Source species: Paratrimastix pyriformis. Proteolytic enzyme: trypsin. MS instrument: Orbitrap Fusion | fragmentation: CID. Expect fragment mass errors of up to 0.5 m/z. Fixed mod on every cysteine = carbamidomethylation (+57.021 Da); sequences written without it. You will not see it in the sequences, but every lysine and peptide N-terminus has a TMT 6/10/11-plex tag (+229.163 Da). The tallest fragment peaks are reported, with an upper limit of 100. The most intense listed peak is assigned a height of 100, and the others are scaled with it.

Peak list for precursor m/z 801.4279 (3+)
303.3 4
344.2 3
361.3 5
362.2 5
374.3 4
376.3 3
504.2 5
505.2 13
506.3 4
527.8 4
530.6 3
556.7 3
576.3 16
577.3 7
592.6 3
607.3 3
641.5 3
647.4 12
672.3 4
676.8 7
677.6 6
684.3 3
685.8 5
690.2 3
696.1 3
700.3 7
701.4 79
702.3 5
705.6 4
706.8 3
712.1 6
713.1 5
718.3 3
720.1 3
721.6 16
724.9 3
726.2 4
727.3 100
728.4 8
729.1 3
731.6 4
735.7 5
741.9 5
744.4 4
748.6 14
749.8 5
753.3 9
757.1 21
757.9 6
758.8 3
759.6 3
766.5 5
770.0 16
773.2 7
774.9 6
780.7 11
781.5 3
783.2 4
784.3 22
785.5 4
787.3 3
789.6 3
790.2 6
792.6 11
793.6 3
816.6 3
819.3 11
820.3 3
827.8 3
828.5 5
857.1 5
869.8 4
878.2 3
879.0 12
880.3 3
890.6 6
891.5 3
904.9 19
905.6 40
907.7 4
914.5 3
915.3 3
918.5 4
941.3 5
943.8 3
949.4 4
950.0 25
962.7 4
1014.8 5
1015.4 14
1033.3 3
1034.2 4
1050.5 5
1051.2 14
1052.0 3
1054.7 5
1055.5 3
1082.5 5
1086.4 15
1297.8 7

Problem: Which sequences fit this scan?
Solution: GVASGATPAIGTSAAAAATAAMAAGR
Estimated probability: 99%

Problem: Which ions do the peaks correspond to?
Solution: y5 = 505.2 | y6 = 576.3 | y7 = 647.4 | y9 = 819.3 | b6 = 672.3 | b15^2 = 721.6 | b16^2 = 757.1 | b17^2 = 792.6 | b19^2 = 879.0 | b21^2 = 950.0 | b24^2 = 1086.4 | b20-H2O^2 = 904.9 | y12-NH3 or b22^2 = 1015.4 | y5 M+1 = 506.3 | y6 M+1 = 577.3 | y9 M+1 = 820.3

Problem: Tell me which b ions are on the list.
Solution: b6, b15, b16, b17, b19, b21 and b24.

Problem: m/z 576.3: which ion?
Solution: What appears at m/z 576.3 is y6, namely the last 6 residues (AMAAGR), charge 1+.

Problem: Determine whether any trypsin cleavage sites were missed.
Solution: No site was missed.